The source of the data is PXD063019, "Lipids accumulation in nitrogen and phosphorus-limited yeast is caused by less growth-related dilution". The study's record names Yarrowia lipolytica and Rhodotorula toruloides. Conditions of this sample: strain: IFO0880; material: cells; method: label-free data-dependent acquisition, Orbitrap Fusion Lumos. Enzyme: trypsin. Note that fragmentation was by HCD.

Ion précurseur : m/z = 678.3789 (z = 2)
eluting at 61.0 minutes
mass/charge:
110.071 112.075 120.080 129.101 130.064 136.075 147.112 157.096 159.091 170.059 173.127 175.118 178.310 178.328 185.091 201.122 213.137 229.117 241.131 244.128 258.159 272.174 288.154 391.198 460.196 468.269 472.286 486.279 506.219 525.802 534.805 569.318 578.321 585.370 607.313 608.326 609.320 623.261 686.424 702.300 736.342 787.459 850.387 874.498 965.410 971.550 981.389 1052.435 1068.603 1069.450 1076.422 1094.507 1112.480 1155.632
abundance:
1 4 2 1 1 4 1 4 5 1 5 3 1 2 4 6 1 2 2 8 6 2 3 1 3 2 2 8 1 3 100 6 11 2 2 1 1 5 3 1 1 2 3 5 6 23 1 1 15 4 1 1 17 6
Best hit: SLSPPSTTLSLPR (near certain)
Modified residues: none | Elemental formula: C59H102N16O20 | Calculated monoisotopic mass: 1354.7456 Da | Precursor error: -1.8 ppm | Matched intensity: 68% | Bonds covered: 10 of 12 | Specificity: one end was not made by the enzyme
Annotated peaks:
int. SP-CO: 157.10
a2: 173.13
y1: 175.12
int. SP: 185.09
b2: 201.12
y2: 272.17
b3: 288.15
y4: 472.29
y9²⁺: 486.28
y10-H2O²⁺: 525.80
y10²⁺: 534.81
y11-H2O²⁺: 569.32
y11²⁺: 578.32
y5: 585.37
y6: 686.42
y7: 787.46
y8: 874.50
y9: 971.55
y10: 1068.60
y11: 1155.63